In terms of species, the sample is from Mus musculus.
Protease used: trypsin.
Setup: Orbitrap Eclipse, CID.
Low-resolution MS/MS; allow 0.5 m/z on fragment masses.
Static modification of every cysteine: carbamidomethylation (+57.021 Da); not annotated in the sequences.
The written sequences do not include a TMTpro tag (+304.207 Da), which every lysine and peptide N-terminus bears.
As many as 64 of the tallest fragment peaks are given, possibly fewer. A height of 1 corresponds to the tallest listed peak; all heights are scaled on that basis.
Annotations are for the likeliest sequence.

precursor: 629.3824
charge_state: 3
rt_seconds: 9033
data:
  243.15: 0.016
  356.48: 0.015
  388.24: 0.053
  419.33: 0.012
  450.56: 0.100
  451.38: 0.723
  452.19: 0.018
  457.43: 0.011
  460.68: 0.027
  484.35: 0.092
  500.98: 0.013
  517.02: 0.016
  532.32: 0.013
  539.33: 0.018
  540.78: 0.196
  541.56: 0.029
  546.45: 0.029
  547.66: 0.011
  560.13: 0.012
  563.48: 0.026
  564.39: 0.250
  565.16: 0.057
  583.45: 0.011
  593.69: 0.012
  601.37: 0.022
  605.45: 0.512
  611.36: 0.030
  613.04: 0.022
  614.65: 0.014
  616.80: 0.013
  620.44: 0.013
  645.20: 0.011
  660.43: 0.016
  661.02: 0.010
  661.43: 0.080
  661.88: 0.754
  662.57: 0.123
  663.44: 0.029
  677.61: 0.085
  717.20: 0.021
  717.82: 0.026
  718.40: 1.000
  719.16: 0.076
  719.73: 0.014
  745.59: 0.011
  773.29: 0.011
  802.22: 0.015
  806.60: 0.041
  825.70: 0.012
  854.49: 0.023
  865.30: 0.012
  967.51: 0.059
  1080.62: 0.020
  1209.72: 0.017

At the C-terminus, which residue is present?
Lysine, K.

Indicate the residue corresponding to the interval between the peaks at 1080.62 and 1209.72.
The match is glutamate (E): gap 129.10, residue mass 129.04.

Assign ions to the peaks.
718.40: b9^2
661.88: b8^2
451.38: y1
605.45: b7^2
564.39: y2
540.78: b6^2
484.35: b5^2
677.61: y3
967.51: b5
806.60: y4
546.45: y2-18
460.68: y5^2
854.49: b4
1080.62: b6
452.19: y1 13C
1209.72: b7

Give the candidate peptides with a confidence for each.
ICFELLELLK [98%]

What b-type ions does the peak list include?
b4, b5, b6, b7, b8 and b9.

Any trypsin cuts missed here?
None were missed.

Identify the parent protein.
Splicing factor 3B subunit 1 (Sf3b1, Q99NB9), residues 1058 to 1067.

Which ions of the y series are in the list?
y1, y2, y3, y4 and y5.